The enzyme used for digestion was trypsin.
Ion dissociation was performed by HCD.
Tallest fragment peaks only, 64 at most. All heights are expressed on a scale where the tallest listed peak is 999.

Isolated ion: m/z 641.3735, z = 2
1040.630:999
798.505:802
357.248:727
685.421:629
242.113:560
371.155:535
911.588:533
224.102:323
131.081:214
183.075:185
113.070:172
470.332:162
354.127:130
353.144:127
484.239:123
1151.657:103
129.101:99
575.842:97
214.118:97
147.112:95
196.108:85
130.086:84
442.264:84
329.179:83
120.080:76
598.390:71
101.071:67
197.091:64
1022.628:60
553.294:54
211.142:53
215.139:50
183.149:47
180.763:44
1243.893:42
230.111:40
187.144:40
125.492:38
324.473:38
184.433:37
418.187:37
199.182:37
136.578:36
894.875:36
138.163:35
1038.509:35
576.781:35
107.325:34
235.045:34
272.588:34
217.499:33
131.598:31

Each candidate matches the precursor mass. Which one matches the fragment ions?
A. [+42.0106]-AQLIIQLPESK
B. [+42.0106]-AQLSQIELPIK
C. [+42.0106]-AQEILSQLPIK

Answer: C ([+42.0106]-AQEILSQLPIK).

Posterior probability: 0.99
What each peak is:
147.112  y1
357.248  y3
470.332  y4
598.390  y5
685.421  y6
798.505  y7
911.588  y8
1040.630  y9
242.113  b2
371.155  b3
484.239  b4
129.101  y1-H2O
130.086  y1-NH3
1022.628  y9-H2O
1151.657  y10-NH3
575.842  y10-H2O^2
224.102  b2-H2O
353.144  b3-H2O
354.127  b3-NH3
214.118  a2
183.149  LP-CO internal
211.142  LP internal
329.179  LSQ internal
442.264  ILSQ internal
101.071  imm. Q